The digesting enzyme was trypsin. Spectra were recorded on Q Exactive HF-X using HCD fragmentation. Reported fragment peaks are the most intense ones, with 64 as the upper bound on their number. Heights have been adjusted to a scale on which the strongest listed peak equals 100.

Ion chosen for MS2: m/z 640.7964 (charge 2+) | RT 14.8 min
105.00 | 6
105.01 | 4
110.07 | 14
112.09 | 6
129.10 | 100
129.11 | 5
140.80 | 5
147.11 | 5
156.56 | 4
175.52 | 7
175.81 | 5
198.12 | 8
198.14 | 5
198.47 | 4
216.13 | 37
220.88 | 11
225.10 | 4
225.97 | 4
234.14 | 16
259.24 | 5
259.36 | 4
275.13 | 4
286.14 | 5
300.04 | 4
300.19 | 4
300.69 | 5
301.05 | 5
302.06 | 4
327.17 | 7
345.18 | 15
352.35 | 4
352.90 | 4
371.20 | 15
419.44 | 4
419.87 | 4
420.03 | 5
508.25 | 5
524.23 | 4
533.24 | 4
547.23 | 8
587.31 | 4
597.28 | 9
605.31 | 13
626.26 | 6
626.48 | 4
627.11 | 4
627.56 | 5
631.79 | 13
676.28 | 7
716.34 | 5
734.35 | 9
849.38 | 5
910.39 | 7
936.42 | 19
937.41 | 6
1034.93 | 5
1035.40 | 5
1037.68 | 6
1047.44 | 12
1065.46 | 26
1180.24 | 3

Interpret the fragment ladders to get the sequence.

The precursor's neutral mass is 1279.578 Da, given m/z 640.7964 and charge 2+.

y series, C-terminal residue first, counted from water plus a proton (19.018):
y1 147.11: +128.09 = K
y2 234.14: +87.03 = S
y3 371.20: +137.06 = H
y5 605.31: +234.11 = possibly A + Y, or F + S, or H + P (order not shown)
y6 734.35: +129.04 = E
y7 849.38: +115.03 = D
y8 936.42: +87.04 = S
y9 1065.46: +129.04 = E
From the last y ion to the whole peptide (MH+): 215.13 = possibly K + S (order not shown)

The b ladder begins at 1.007 (a proton) and is read from the N-terminus:
b2 216.13: +215.12 = possibly K + S (order not shown)
b3 345.18: +129.05 = E
b5 547.23: +202.05 = possibly D + S (order not shown)
b6 676.28: +129.05 = E
b8 910.39: +234.11 = possibly A + Y, or F + S, or H + P (order not shown)
b9 1047.44: +137.05 = H
Last b -> MH+ - H2O (whole peptide): 215.13 = possibly K + S (order not shown)

That gives <215.12>ESDE<234.11>HSK; these steps do not settle the rest.

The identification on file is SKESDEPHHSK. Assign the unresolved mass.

Gap 215.12 -> SK (215.127)
Gap 234.11 -> PH (234.112)
Total: 1279.579 Da calculated, 1279.578 Da from the precursor.

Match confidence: 0.99
Fragment matches: H immonium = 110.07, y(1)-H2O = 129.10, y(1) = 147.11, b(2)-H2O = 198.12, b(2) = 216.13, int(HS) = 225.10, y(2) = 234.14, int(HH) = 275.13, b(3)-H2O = 327.17, b(3) = 345.18, y(3) = 371.20, b(9)²⁺ = 524.23, y(9)²⁺ = 533.24, b(5) = 547.23, y(5)-H2O = 587.31, y(10)²⁺ = 597.28, y(5) = 605.31, precursor-H2O²⁺ = 631.79, b(6) = 676.28, y(6)-H2O = 716.34, y(6) = 734.35, y(7) = 849.38, b(8) = 910.39, y(8) = 936.42, b(9) = 1047.44, y(9) = 1065.46